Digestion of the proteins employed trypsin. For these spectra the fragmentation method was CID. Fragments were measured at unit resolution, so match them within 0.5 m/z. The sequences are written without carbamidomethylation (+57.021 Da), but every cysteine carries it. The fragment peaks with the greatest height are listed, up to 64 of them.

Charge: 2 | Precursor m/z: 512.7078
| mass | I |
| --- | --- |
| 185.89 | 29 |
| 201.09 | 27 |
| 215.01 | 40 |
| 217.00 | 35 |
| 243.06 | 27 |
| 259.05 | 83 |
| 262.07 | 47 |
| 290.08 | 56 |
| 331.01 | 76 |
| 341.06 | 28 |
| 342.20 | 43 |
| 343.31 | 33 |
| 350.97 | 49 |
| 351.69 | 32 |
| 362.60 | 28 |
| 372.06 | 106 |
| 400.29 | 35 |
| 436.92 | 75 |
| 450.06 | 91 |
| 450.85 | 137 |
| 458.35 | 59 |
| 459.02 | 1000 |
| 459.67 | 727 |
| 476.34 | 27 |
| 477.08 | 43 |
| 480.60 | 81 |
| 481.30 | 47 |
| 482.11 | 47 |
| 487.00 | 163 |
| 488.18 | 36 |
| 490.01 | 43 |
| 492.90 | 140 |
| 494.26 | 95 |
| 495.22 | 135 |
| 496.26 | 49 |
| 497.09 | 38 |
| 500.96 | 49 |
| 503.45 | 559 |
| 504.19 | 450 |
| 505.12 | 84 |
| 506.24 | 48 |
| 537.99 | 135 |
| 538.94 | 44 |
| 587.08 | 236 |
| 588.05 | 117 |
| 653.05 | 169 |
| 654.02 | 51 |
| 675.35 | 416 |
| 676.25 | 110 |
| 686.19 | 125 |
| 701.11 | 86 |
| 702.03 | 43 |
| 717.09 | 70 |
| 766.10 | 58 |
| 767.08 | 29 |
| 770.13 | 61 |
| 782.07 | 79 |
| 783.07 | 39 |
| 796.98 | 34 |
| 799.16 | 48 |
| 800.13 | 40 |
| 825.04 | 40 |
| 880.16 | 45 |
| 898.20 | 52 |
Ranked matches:
  (pyro)-QM(ox)LDTM(ox)DR, probability 0.98
Modifications: cyclisation to pyroglutamate on the N-terminus, oxidation on M2 and oxidation on M6 | Chemical formula: C39H65N11O17S2 | Theoretical neutral mass: 1023.4001 Da | Precursor error: +0.9 ppm | Intensity explained: 23% | Cleavages seen: 5 of 7 | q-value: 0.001 | Observed mass: 1023.401 Da | Order not shown by the fragments: Q1-M2, D7-R8
Ion assignments: 503.45 = precursor-H2O++, 653.05 = y5, 487.00 = b4, 537.99 = y4, 372.06 = b3, 259.05 = b2, 436.92 = y3, 717.09 = b6-H2O, 766.10 = y6, 290.08 = y2, 654.02 = y5 isotope, 538.94 = y4 isotope, 488.18 = b4 isotope, 767.08 = y6 isotope